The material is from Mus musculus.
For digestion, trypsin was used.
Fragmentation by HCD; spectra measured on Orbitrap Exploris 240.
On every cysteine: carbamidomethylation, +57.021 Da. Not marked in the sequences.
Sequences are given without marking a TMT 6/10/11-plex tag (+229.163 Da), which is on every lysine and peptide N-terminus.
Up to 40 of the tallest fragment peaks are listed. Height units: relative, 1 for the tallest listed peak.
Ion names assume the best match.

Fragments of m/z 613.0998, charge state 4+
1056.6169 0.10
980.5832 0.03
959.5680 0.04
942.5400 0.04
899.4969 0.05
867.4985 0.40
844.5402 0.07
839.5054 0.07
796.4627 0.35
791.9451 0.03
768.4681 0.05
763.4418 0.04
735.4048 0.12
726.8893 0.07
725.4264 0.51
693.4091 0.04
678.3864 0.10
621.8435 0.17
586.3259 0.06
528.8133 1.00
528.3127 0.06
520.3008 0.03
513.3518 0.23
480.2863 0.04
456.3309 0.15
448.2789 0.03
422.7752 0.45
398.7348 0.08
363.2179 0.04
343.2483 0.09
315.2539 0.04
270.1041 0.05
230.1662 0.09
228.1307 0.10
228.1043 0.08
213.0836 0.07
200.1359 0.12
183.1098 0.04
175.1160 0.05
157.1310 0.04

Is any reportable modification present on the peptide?
No modifications to list.

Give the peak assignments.
175.12 y1, 844.54 y6, 422.78 y6²⁺, 959.57 y7, 480.29 y7²⁺, 1056.62 y8, 528.81 y8²⁺, 586.33 y9²⁺, 621.84 y10²⁺, 678.39 y11²⁺, 735.40 y12²⁺, 791.95 y13²⁺, 343.25 b1, 456.33 b2, 513.35 b3, 725.43 b5, 796.46 b6, 867.50 b7, 980.58 b8, 942.54 y7-NH3, 520.30 y8-NH3²⁺, 726.89 y12-NH3²⁺, 315.25 a1, 768.47 a6, 839.51 a7, 200.14 internal IN-CO, 213.08 internal PD, 228.13 internal IN, 270.10 internal GPD, 230.17 tag ion

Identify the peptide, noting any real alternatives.
1. LLGPDAAINLADPDGALAKR - 99%